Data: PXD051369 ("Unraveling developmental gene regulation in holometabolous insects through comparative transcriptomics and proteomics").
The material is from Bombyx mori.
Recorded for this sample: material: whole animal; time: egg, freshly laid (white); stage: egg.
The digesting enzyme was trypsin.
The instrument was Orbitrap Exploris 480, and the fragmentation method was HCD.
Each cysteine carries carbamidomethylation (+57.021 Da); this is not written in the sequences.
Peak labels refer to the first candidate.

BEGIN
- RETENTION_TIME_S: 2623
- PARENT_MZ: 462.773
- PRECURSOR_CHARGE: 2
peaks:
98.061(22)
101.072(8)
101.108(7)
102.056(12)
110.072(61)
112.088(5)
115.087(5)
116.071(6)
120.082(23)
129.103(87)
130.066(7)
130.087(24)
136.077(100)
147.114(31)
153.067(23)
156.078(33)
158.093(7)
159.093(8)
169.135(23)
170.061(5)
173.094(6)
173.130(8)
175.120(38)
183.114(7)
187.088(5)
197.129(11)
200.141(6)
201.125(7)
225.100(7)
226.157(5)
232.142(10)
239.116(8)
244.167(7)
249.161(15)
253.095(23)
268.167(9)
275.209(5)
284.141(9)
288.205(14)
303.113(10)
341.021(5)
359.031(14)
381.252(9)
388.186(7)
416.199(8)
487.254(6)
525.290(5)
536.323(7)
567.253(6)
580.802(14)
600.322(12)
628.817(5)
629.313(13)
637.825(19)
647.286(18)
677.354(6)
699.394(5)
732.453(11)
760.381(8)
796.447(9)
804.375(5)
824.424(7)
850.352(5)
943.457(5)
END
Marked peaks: y1 at 156.08, y2 at 303.11, y3 at 416.20, y5 at 600.32, y6 at 699.39, y7 at 796.45, b2 at 226.16, y2-CH4SO at 239.12, y5-CH4SO at 536.32, a1 at 101.11, immonium H at 110.07
Candidate: KPVALLM(ox)H - strong
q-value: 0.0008
Species: Bombyx mori
Neutral mass: 923.531 Da
Cleavage: one end was not made by the enzyme